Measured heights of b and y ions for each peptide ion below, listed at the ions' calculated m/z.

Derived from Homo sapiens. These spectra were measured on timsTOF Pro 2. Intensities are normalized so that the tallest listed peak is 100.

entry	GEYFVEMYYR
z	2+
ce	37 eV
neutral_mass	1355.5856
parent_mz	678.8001
Ion m/z	Int.	Ion
338.1823	50	y2+
350.1347	86	b3+
497.2031	61	b4+
501.2456	85	y3+
632.2861	42	y4+
725.3141	37	b6+
761.3287	100	y5+
860.3971	93	y6+
1007.4655	50	y7+
1170.5288	14	y8+
END

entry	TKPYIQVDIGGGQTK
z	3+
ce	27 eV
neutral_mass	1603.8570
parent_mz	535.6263
Ion m/z	Int.	Ion
248.1605	16	y2+
302.1787	22	b5++
330.6874	26	y7++
433.2405	44	y4+
473.2556	22	b8++
490.2620	35	y5+
490.2660	40	b4+
501.7644	24	y10++
547.2834	100	y6+
603.3501	27	b5+
660.3675	23	y7+
688.3644	23	y13++
731.4086	20	b6+
752.4119	32	y14++
775.3945	85	y8+
830.4771	24	b7+
874.4629	28	y9+
945.5040	21	b8+
1002.5214	7	y10+
1058.5881	24	b9+
1115.6055	12	y11+
END

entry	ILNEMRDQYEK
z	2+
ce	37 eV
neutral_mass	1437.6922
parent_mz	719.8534
Ion m/z	Int.	Ion
276.1554	75	y2+
341.2183	21	b3+
439.2187	99	y3+
470.2609	52	b4+
567.2773	49	y4+
601.3014	14	b5+
682.3043	53	y5+
757.4025	47	b6+
838.4053	67	y6+
872.4294	100	b7+
969.4459	36	y7+
1000.4880	90	b8+
1098.4884	10	y8+
1163.5514	66	b9+
1212.5314	66	y9+
1292.5940	49	b10+
1325.6155	23	y10+
END

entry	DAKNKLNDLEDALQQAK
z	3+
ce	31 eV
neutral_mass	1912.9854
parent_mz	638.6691
Ion m/z	Int.	Ion
346.2085	44	y3+
392.7192	60	b7++
429.2092	34	b4+
450.2327	69	b8++
451.7325	44	y8++
474.2671	48	y4+
557.3042	87	b5+
571.2960	58	b10++
587.3511	33	y5+
628.8095	43	b11++
658.3882	39	y6+
664.3281	32	b12++
670.3882	26	b6+
679.3515	27	y12++
720.8701	41	b13++
743.3990	49	y13++
773.4152	100	y7+
784.8994	37	b14++
800.4205	45	y14++
864.4680	28	y15++
884.4472	28	b16++
899.4581	44	b8+
902.4578	72	y8+
1012.5422	21	b9+
1015.5419	19	y9+
1130.5688	6	y10+
1141.5847	29	b10+
1256.6117	16	b11+
END

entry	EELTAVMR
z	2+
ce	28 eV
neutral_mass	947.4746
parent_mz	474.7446
Ion m/z	Int.	Ion
259.0925	8	b2+
306.1594	12	y2+
372.1765	11	b3+
405.2278	40	y3+
473.2242	13	b4+
476.2650	58	y4+
544.2613	11	b5+
577.3126	100	y5+
690.3967	29	y6+
819.4393	15	y7+
END

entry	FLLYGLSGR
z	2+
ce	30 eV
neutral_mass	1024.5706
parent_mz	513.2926
Ion m/z	Int.	Ion
261.1598	17	b2+
319.1725	40	y3+
374.2438	14	b3+
432.2565	11	y4+
489.2780	53	y5+
537.3071	24	b4+
652.3413	28	y6+
765.4254	100	y7+
878.5094	16	y8+
END

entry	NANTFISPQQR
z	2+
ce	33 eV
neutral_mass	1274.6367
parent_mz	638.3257
Ion m/z	Int.	Ion
401.1779	75	b4+
528.2889	35	y4+
548.2463	25	b5+
615.3209	100	y5+
661.3304	65	b6+
728.4050	85	y6+
748.3624	92	b7+
845.4152	58	b8+
875.4734	58	y7+
976.5211	93	y8+
1090.5640	58	y9+
END

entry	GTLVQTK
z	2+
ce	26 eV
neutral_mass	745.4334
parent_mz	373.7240
Ion m/z	Int.	Ion
248.1605	23	y2+
272.1605	21	b3+
376.2191	19	y3+
475.2875	100	y4+
588.3715	90	y5+
689.4192	15	y6+
END

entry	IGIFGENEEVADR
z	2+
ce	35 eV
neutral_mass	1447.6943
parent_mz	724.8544
Ion m/z	Int.	Ion
284.1969	47	b3+
361.1830	45	y3+
488.2867	29	b5+
589.2940	20	y5+
617.3293	49	b6+
718.3366	43	y6+
832.3795	79	y7+
961.4221	13	y8+
989.4575	16	b9+
1018.4436	100	y9+
1088.5259	7	b10+
1165.5120	58	y10+
1278.5961	27	y11+
1335.6176	30	y12+
END

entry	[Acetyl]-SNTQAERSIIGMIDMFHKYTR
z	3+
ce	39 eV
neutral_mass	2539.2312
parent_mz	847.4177
Ion m/z	Int.	Ion
345.1405	50	b3+
439.2299	36	y3+
473.1991	67	b4+
549.2635	100	y8++
567.3250	14	y4+
571.7936	72	b10++
600.3044	78	b11++
699.8365	70	y11++
704.3839	58	y5+
722.3666	53	b13++
851.4523	12	y6+
916.4119	51	b8+
982.4927	13	y7+
1029.4960	22	b9+
1034.5270	52	y17++
1051.5115	58	b18++
1097.5197	68	y8+
1142.5801	43	b10+
1199.6014	38	b11+
1210.6038	50	y9+
1330.6420	48	b12+
1341.6443	51	y10+
1398.6656	38	y11+
END

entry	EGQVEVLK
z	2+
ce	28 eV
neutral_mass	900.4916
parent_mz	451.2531
Ion m/z	Int.	Ion
260.1969	38	y2+
359.2653	100	y3+
414.1983	43	b4+
488.3079	72	y4+
543.2409	35	b5+
587.3763	98	y5+
715.4349	34	y6+
755.3934	40	b7+
772.4564	20	y7+
END

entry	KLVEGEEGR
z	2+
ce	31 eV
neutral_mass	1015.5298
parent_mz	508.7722
Ion m/z	Int.	Ion
232.1404	22	y2+
242.1863	33	b2+
341.2547	24	b3+
361.1830	29	y3+
470.2973	23	b4+
490.2256	22	y4+
547.2471	100	y5+
676.2897	52	y6+
775.3581	73	y7+
785.4039	24	b7+
842.4254	22	b8+
888.4421	79	y8+
END